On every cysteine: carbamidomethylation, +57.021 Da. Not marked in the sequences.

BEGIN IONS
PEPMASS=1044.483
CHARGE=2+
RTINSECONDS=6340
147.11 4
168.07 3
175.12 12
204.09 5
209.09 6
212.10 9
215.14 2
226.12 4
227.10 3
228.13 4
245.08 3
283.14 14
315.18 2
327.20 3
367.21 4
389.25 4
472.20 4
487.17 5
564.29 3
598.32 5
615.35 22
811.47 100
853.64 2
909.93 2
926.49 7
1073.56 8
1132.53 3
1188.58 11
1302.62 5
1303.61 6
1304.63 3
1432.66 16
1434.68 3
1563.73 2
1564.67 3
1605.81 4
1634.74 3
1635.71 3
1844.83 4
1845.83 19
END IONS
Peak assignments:
- 175.12: y1 +R
- 389.25: y3 +IT
- 615.35: y5 +PE
- 811.47: y7 +PV
- 926.49: y8 +D
- 1073.56: y9 +F
- 1188.58: y10 +D
- 1303.61: y11 +D
- 1432.66: y12 +E
- 1634.74: y14 +AM
- 1845.83: y16 +PN
- 598.32: y5-17
- 226.12: b2-17
- 209.09: int PE-18
- 212.10: int PN
- 215.14: int IT
- 227.10: int PE
- 245.08: int ED
- 283.14: int PNA
Plausible peptides:
1. NKPNAMEDDFDPVPEITR | secure
Bond coverage: 11 of 17; From protein: vesicle-fusing ATPase (G4M0P7); Order not shown by the fragments: N1-K2, P3-N4, A5-M6, P12-V13, P14-E15, I16-T17

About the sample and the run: Sample species: Schistosoma mansoni. The sample: material: male posterior third (back end); time: adult, 45 days after mouse infection; sex: male. The proteins had been digested by trypsin.